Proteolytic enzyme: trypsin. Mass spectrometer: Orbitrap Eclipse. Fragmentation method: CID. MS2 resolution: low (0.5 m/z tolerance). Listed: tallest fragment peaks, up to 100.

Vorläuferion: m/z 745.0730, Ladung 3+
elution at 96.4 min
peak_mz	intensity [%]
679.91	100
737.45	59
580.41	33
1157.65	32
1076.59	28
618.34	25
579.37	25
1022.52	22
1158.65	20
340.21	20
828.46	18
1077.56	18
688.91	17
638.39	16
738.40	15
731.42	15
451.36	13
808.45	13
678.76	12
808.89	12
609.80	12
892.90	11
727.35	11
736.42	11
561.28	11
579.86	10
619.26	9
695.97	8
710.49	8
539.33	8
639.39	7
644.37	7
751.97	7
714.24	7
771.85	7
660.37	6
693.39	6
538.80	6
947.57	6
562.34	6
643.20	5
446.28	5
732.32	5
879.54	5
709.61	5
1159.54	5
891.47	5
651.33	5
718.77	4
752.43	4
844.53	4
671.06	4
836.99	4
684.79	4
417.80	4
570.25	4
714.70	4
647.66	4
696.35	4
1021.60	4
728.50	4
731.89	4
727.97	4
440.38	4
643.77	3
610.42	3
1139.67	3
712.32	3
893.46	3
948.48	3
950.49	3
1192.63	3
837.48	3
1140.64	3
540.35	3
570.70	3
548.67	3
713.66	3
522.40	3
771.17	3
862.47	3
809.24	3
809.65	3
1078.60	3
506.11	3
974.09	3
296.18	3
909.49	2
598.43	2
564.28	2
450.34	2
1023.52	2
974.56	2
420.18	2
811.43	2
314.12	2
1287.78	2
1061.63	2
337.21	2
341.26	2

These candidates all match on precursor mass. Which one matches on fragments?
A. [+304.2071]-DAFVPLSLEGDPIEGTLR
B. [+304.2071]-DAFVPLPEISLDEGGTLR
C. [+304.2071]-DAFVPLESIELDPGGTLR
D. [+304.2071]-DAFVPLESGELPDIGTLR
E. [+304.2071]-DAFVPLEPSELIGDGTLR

E; [+304.2071]-DAFVPLEPSELIGDGTLR.

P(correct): 0.99
Explained peaks: 420.18 is b1, 446.28 is y4, 561.28 is y5, 579.37 is y11(2+), 610.42 is a3, 618.34 is y6, 619.26 is y6+i, 638.39 is b3, 639.39 is b3+i, 731.42 is y7, 737.45 is b4, 738.40 is b4+i, 751.97 is b11(2+), 808.45 is b12(2+), 836.99 is b13(2+), 844.53 is y8, 947.57 is b6, 948.48 is b6+i, 1076.59 is b7, 1077.56 is b7+i, 1157.65 is y11, 1158.65 is y11+i